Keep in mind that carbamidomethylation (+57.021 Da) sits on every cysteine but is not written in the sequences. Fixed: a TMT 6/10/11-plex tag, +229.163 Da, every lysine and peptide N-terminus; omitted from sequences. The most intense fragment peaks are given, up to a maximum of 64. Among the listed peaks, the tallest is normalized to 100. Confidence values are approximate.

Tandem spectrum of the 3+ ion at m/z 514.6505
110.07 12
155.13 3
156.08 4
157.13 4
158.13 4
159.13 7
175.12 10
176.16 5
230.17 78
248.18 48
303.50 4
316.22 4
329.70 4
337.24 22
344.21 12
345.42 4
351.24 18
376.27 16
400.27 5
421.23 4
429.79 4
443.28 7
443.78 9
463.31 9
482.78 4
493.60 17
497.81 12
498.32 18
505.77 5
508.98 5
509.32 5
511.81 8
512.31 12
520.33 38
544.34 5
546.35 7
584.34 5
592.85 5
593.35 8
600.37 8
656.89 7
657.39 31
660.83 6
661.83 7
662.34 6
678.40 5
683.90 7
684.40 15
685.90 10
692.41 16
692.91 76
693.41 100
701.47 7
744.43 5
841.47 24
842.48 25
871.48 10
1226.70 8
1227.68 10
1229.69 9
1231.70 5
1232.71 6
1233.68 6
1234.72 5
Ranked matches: {"NKPSHGSK": "near certain"}
Formula: C59[13C]12H119N16[15N]3O18 | Calculated mass: 1540.9294 Da | Intensity explained: 36% | Bond coverage: 7 of 7 | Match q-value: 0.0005 | Protein match: Btk-PH-domain binding protein (Mllt1, Q9ERL0) | Protein positions: 175-182 | Species: Mus musculus | Neutral mass: 1540.930 Da | Residues whose order the peaks leave open: none
Ions assigned: imm. H at 110.07; whole tag at 230.17; a1 at 316.22; b1 at 344.21; b2++ at 351.24; y1 at 376.27; y6++ at 421.23; b4++ at 443.28; y2 at 463.31; prec-NH3+++ at 508.98; prec-NH3+++ isotope at 509.32; b5++ at 511.81; y3 at 520.33; y4 at 657.39; b2 at 701.47; y5 at 744.43; y6 at 841.47; y6 isotope at 842.48

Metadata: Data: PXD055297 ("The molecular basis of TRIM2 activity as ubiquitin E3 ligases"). Species in the dataset: Homo sapiens and Mus musculus. Experimental condition: method: TMT isobaric labelling, high pH reversed-phase fractionation, nanoLC-MS/MS DDA; fraction: fraction 3. The sample was digested using trypsin. Fragmentation type: HCD.